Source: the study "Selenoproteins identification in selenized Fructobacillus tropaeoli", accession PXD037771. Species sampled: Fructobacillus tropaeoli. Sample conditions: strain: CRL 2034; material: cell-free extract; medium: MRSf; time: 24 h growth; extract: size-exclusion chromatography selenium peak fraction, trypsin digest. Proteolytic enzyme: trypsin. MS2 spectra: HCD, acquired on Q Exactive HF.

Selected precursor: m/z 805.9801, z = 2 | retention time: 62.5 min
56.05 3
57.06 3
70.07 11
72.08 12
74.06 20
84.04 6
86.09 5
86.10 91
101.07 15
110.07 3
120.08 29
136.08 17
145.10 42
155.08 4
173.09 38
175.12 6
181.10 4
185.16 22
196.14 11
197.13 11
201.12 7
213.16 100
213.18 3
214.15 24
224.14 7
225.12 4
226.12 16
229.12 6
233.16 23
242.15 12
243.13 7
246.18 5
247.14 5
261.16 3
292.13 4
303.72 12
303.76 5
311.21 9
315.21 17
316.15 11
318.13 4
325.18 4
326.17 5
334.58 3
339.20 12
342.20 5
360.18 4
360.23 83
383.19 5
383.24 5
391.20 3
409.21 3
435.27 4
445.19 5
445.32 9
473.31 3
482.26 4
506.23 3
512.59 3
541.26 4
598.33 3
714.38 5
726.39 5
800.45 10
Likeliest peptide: IVFIPGALPGEVVTAK
Assignment confidence: 90%
PTMs: none
Chemical formula: C77H127N17O20
Monoisotopic mass: 1609.9443 Da
Mass error: +0.8 ppm
Intensity explained: 69%
Cleavages seen: 4 of 15
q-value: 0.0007
Stretches of unproven order: I1-V2, P5-L8, P9-K16
Peaks accounted for:
b2: 213.16
imm(L/I): 86.10
b3: 360.23
internal TA-28: 145.10
internal TA: 173.09
imm(F): 120.08
internal FI-28: 233.16
a2: 185.16
imm(T): 74.06
internal PGA: 226.12
imm(V): 72.08
internal GAL: 242.15
internal IPGA: 339.20
imm(P): 70.07
y8: 800.45
a4: 445.32
y2-17: 201.12
internal EV: 229.12
imm(E-18): 84.04
internal PGEV: 383.19
internal VF: 247.14
internal PGEVV: 482.26
internal PG: 155.08
b4: 473.31
internal FI: 261.16